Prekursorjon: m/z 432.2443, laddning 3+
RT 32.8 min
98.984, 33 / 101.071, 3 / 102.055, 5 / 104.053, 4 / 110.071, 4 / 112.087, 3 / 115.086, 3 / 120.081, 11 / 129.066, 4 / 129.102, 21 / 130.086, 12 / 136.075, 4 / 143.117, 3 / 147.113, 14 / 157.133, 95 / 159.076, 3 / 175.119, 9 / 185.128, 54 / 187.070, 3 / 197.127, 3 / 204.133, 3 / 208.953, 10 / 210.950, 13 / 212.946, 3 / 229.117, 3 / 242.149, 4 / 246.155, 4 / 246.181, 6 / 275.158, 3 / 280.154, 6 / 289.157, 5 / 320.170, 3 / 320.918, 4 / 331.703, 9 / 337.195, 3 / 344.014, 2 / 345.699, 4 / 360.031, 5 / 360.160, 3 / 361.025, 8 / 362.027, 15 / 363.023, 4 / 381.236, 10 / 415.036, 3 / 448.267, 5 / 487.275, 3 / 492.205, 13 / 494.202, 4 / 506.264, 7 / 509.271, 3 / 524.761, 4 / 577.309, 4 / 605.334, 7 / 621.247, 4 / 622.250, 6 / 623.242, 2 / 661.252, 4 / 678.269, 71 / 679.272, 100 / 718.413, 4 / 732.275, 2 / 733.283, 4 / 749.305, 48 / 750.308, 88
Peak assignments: 129.102 -> y1-H2O; 147.113 -> y1; 130.086 -> y1-NH3; 605.334 -> y5; 506.264 -> y4; 280.154 -> b4-H2O(2+); 246.181 -> y2; 102.055 -> imm E; 448.267 -> b3; 289.157 -> b4(2+); 104.053 -> imm M; 577.309 -> b4; 345.699 -> b5(2+); 136.075 -> imm Y; 718.413 -> y6; 320.170 -> b2; 112.087 -> imm R-NH3
Peptide matches:
* RYKELVEMVK, probability 90%
PTMs: none
Formula: C58H99N15O16S
Calculated monoisotopic mass: 1293.7115 Da
Error: -0.3 ppm
Cleavages seen: 7 of 9
Protein match: DnaJ homolog subfamily C member 2 (DNAJC2, Q99543)
Precursor neutral mass: 1293.711 Da
Residues the ladder does not order: R1-Y2, E7-M8

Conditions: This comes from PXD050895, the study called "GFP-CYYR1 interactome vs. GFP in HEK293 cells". The sample was prepared from Homo sapiens. Digestion protease: trypsin. Acquisition details: instrument Q Exactive HF-X, fragmentation HCD.